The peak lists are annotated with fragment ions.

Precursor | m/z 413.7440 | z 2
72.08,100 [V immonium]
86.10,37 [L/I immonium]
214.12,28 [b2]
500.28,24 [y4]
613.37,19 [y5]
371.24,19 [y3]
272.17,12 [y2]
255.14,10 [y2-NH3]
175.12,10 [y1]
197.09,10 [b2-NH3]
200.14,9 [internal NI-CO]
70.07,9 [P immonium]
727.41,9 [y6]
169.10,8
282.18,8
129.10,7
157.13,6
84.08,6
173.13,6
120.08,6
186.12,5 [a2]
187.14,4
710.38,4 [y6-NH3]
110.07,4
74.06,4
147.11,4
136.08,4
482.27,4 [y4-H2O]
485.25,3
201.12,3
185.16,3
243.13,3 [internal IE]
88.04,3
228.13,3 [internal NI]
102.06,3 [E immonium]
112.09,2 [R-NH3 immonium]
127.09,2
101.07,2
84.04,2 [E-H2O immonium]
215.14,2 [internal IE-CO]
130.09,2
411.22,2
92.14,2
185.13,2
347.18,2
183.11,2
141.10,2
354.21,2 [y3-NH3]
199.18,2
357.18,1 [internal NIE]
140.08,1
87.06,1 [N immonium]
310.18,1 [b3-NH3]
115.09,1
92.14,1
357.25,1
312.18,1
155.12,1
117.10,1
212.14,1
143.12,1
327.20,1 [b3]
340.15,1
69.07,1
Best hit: VNIEVPR
Match confidence: confident, 99%
Modifications: none
Formula: C36H63N11O11
Bond coverage: 6 of 6
Source protein: Chaperone protein DnaJ (dnaJ, A3DF24)
Taxon: Acetivibrio thermocellus
Observed mass: 825.473 Da

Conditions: Recorded for this sample: organism: SEM1b microbial consortium (Ruminiclostridium thermocellum, Coprothermobacter proteolyticus, Methanothermobacter thermautotrophicus and others); material: cells from culture; medium: spruce cellulose medium; time: 23 h. Proteolysis: trypsin. The measurements used Q Exactive as the mass spectrometer and HCD for fragmentation.